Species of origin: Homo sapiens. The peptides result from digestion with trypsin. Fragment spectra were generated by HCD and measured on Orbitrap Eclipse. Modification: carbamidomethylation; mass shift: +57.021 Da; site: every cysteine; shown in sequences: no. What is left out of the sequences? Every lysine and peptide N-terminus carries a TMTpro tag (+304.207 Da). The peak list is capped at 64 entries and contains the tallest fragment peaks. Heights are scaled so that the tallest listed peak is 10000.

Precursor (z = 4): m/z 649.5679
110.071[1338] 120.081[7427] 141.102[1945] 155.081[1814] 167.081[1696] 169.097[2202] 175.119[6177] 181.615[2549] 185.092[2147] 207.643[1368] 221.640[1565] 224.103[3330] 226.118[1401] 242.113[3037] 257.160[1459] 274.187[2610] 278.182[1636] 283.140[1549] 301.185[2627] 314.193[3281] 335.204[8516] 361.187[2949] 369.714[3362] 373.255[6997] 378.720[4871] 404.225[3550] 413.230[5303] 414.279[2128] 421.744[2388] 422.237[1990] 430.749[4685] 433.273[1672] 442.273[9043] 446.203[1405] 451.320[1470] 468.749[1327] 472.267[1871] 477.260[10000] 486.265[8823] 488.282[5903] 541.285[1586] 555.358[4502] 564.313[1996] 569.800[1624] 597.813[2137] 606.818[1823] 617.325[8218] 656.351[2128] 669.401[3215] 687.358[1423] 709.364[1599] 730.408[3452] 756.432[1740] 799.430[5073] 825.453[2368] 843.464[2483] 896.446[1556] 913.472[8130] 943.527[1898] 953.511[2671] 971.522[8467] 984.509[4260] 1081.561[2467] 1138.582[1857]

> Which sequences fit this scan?
#1 HLNSSQPSGFGPANS(+79.97)LEDVVR (99%)

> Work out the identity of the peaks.
y1	175.119
y2	274.187
y3	373.255
y4	488.282
y5	617.325
y6	730.408
b1	442.273
b1(2+)	221.640
b2	555.358
b2(2+)	278.182
b3	669.401
b3(2+)	335.204
b4	756.432
b4(2+)	378.720
b5	843.464
b5(2+)	422.237
b6	971.522
b6(2+)	486.265
b9(2+)	606.818
y2-17	257.160
y7-98	799.430
y8-98	913.472
y9-98	984.509
y10-98	1081.561
y10-98(2+)	541.285
b4-18(2+)	369.714
b5-18	825.453
b5-18(2+)	413.230
b6-18	953.511
b6-18(2+)	477.260
b8-17	1138.582
b9-18(2+)	597.813
a1	414.279
a6	943.527
int(PA-28)	141.102
int(GP)	155.081
int(PS-18)	167.081
int(PA)	169.097
int(PS)	185.092
int(PSG-18)	224.103
int(QP)	226.118
int(PSG)	242.113
int(PAN)	283.140
int(PSGFG)	446.203
imm. H	110.071
imm. F	120.081

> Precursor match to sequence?
Calculation gives m/z 649.5685, hence an error of -1.0 ppm.

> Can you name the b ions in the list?
b1, b2, b3, b4, b5, b6 and b9.

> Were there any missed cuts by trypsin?
No.

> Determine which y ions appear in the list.
y1, y2, y3, y4, y5 and y6.